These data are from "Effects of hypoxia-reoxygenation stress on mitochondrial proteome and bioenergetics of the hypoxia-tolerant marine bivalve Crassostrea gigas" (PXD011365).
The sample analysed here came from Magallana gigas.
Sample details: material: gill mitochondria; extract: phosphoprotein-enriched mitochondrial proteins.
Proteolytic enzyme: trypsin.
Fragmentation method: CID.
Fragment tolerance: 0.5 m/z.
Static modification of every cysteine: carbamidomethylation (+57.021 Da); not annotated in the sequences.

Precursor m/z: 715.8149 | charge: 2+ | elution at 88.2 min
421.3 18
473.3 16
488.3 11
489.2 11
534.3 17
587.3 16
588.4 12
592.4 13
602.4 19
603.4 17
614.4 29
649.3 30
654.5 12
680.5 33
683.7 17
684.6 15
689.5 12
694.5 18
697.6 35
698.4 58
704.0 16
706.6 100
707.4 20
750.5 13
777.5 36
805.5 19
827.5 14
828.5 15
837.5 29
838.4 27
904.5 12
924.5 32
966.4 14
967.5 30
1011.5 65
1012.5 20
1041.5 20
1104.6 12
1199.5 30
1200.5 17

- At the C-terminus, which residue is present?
  Residue: arginine (R).

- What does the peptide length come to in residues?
  Number of residues: 12.

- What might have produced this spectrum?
  #1 ACGMSFQDLM(ox)VR	secure, 99%

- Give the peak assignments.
  421.3 [y3], 534.3 [y4], 649.3 [y5], 777.5 [y6], 924.5 [y7], 1011.5 [y8], 1199.5 [y10], 680.5 [y11++], 706.6 [p-H2O++], 1012.5 [y8 13C], 1200.5 [y10 13C]

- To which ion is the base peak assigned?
  The identity of the m/z 706.6 peak is p-H2O++: the whole peptide after loss of water.

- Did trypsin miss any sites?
  No, none.

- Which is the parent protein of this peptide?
  Enoyl reductase (ER) domain-containing protein (A0A8W8K453), residues 55 to 66 (not unique: other genes encoding it, 1).

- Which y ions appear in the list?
  y3, y4, y5, y6, y7, y8, y10 and y11.